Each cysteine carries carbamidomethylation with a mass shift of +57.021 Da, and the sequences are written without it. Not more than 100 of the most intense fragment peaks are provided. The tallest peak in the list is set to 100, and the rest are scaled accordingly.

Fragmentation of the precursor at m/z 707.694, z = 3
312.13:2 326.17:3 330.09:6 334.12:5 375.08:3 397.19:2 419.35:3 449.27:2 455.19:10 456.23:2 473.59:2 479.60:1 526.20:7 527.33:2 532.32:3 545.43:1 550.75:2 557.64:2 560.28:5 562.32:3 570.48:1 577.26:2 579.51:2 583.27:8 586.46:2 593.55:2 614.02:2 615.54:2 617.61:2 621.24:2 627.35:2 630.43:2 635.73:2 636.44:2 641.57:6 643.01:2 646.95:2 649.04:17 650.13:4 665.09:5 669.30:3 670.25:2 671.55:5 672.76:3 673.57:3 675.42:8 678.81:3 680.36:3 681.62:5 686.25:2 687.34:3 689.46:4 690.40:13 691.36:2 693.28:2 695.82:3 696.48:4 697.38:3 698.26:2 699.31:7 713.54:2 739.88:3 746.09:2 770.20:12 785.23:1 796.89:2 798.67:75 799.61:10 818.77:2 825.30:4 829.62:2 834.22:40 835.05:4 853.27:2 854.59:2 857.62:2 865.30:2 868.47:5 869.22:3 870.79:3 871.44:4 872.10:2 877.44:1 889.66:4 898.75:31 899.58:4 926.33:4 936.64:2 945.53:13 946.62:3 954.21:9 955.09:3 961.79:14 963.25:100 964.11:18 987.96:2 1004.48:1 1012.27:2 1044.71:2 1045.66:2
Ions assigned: y3 +VEK = 375.08, y11^2 = 649.04, y12^2 +E = 713.54, y13^2 +I = 770.20, y14^2 +G = 798.67, y15^2 +A = 834.22, y16^2 +E = 898.75, y17^2 +E = 963.25, y18^3 +V = 675.42, b3 +[+26.0157]-AVE = 326.17, b4 +E = 455.19, b5 +A = 526.20, b6 +G = 583.27, b7 +I = 696.48, b8 +E = 825.30, y17-H2O^2 = 954.21, b4+i = 456.23, b5+i = 527.33
Possible sequences:
* [+26.0157]-AVEEAGIEPVDRPEIDVEK, good, 85%
* other, speculative, 15%
Calculated monoisotopic mass: 2120.0637 Da | Matched intensity: 55% | Bond coverage: 9 of 18 | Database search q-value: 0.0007 | Source protein: Trigger factor (tig, P80698) | Residues the ladder does not order: P9-D16, V17-K19

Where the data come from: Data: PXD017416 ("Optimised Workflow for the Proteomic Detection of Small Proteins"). The sample was obtained from Bacillus subtilis subsp. subtilis str. 168. The sample: strain: 168 trp+; material: cells (intracellular proteins); extract: Lys-C digest; method: LTQ Orbitrap Elite, CID. Fragmentation | CID. Low-resolution MS/MS; allow 0.5 m/z on fragment masses.